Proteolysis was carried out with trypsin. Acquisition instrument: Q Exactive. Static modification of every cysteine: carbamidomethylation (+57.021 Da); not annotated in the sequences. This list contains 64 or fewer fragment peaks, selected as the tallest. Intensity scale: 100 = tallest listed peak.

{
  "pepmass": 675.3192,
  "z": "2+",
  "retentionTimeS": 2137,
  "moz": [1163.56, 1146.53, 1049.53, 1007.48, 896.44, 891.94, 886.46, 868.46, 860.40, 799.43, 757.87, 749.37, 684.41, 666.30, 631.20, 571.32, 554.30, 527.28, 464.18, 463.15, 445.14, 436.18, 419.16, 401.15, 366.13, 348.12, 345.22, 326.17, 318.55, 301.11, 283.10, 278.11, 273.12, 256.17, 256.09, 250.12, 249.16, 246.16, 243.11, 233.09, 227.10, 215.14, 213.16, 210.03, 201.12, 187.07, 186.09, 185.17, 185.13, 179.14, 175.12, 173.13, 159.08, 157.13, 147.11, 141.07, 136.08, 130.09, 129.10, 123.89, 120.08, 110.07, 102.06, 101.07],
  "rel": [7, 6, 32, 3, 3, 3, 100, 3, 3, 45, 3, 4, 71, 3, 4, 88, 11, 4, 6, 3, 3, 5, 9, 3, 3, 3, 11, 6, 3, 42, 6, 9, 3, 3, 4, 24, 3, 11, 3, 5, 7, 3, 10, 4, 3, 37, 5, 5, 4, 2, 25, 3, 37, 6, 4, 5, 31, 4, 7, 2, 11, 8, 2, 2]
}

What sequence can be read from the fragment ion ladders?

Precursor m/z = 675.3192, charge = 2+, neutral mass = 1348.624 Da.

y ions in order from the C-terminus, measured from water plus a proton (19.018):
y1 175.12: +156.10 = R
y2 246.16: +71.04 = A
y3 345.22: +99.06 = V
y5 571.32: +226.10 = maybe E + P; order not shown
y6 684.41: +113.09 = L/I
y7 799.43: +115.02 = D
y8 886.46: +87.03 = S
y9 1049.53: +163.07 = Y
y10 1163.56: +114.03 = N
Last y -> MH+ (whole peptide): 186.07 = maybe W, or A + D, or E + G; order not shown

b series read N-terminus first; origin at a proton (1.007):
b(n) 187.07: +186.06 = maybe W, or A + D, or E + G; order not shown
b(n) 301.11: +114.04 = N
b(n) 464.18: +163.07 = Y

Partial sequence: {186.06}NYSDL{226.10}VAR. Leu and Ile weigh the same, so both are written L.

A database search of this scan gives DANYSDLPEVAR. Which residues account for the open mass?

DA weighs 186.064, for the gap of 186.06.
PE weighs 226.095, for the gap of 226.10.
Total: 1348.626 Da calculated, 1348.624 Da from the precursor.

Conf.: very strong, 99%
Fragment assignments: y1 175.12, y2 246.16, y3 345.22, y5 571.32, y6 684.41, y7 799.43, y8 886.46, y9 1049.53, y10 1163.56, b2 187.07, b3 301.11, b4 464.18, y5-NH3 554.30, b3-H2O 283.10, a2 159.08, a3 273.12, a4 436.18, internal AN 186.09, internal PE 227.10, internal NY-CO 250.12, internal NY 278.11, internal DLP 326.17, internal YSD-H2O 348.12, internal YSD 366.13, immonium E 102.06, immonium Y 136.08